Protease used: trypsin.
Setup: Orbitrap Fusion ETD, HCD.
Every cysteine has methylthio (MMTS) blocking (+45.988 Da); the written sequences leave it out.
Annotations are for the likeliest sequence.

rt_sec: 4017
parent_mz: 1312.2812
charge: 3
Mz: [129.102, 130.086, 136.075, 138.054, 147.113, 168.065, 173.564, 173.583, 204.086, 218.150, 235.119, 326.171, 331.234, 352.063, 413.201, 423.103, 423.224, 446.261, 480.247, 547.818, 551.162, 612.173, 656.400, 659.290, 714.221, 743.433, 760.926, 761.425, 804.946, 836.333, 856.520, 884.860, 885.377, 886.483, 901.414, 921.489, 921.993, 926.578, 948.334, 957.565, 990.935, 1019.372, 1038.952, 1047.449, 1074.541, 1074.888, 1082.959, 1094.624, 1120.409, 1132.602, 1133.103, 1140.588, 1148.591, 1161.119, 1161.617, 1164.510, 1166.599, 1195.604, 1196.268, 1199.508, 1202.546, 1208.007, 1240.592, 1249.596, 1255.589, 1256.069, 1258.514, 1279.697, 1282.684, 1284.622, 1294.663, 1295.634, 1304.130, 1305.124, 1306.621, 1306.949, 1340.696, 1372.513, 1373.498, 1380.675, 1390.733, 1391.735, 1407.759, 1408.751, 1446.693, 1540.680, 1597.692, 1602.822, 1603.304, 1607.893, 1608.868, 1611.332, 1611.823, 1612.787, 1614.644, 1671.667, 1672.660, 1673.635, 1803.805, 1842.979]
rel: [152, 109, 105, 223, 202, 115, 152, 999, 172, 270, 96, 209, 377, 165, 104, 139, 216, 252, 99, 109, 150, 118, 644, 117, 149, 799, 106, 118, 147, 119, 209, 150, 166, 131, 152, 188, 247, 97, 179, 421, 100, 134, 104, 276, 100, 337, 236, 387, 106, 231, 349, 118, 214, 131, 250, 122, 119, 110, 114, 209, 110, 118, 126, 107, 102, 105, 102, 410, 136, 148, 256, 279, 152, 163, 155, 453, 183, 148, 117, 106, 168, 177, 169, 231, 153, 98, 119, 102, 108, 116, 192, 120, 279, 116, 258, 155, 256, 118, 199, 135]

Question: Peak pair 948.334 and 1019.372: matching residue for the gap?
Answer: Taking the difference yields 71.038, in agreement with alanine (A), residue mass 71.037.

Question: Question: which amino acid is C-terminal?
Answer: K, that is, lysine.

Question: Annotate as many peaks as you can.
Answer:
129.102: y1-18
130.086: y1-17
136.075: Y immonium
147.113: y1
218.150: y2
235.119: internal PH
326.171: internal PLD
331.234: y3
352.063: b3
413.201: internal SPLD
423.103: b4
423.224: internal PPLD
446.261: y4
547.818: y10(2+)
551.162: b6
656.400: y6
659.290: internal PHATHD
714.221: b7
743.433: y7
760.926: y14(2+)
761.425: y14(2+) M+1
836.333: b16(2+)
856.520: y8
884.860: b17(2+)
921.489: y17(2+)
921.993: y17(2+) M+1
948.334: b9
957.565: y9
1019.372: b10
1047.449: b20(2+)
1082.959: b21(2+)
1094.624: y10
1120.409: b11
1132.602: y21(2+)
1133.103: y21(2+) M+1
1161.119: y22(2+)
1161.617: y22(2+) M+1
1164.510: b22(2+)
1208.007: b23(2+)
1279.697: y12
1306.621: precursor-17(3+)
1306.949: precursor-17(3+) M+1
1372.513: b13
1390.733: y13-17
1391.735: y13-17 M+1
1407.759: y13
1408.751: y13 M+1
1602.822: y30-17(2+)
1607.893: y15
1611.332: y30(2+)
1611.823: y30(2+) M+1
1614.644: b15
1671.667: b16
1672.660: b16 M+1

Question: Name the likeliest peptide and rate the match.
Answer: CSDAAGYPHATHDLEGPPLDAYSIQGQHTISPLDLAK - 99%

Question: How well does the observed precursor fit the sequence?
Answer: The error is -2.1 ppm relative to the theoretical m/z of 1312.2840.

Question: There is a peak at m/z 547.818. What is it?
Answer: The peak at m/z 547.818 comes from y10(2+), that is, the last 10 residues (HTISPLDLAK), charge 2+.